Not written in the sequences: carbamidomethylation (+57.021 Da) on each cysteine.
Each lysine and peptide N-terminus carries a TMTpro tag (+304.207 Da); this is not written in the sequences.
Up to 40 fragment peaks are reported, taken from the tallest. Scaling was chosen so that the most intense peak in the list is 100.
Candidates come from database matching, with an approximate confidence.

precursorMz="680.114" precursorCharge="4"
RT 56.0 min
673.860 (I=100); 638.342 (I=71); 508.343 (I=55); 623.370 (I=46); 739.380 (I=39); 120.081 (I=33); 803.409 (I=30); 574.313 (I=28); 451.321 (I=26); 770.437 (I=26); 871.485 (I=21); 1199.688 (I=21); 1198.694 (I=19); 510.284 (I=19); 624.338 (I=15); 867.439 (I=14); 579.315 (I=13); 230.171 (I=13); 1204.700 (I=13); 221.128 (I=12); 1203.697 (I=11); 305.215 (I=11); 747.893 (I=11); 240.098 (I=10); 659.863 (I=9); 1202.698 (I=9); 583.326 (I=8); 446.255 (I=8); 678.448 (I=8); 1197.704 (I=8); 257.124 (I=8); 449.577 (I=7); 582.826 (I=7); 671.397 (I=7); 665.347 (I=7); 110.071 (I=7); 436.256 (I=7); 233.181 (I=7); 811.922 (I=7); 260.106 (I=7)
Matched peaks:
y1 +K	451.321
y2 +G	508.343
y3 +D	623.370
y4 +F	770.437
y5 +T	871.485
b5 2+	446.255
b6 2+ +Q	510.284
b7 2+ +Q	574.313
b8 2+ +Q	638.342
b9 2+ +A	673.860
b10 2+ +M	739.380
b11 2+ +Q	803.409
b12 2+ +Q	867.439
b9-NH3 2+	665.347
int. QQ	257.124
int. MQ	260.106
Imm-F	120.081
intact tag	305.215
ID: RPDFAQQQAMQQLTFDGK
Probability: 99%
PTMs: only the fixed ones
Calculated monoisotopic mass: 2716.4252 Da
Bond coverage: 13 of 17
Protein: pre-mRNA 3' end processing protein WDR33 (WDR33, Q9C0J8)
Measured neutral mass: 2716.427 Da

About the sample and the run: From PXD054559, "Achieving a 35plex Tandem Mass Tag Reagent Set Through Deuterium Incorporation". Sample: Homo sapiens. The digesting enzyme was trypsin. Fragmentation mode: HCD.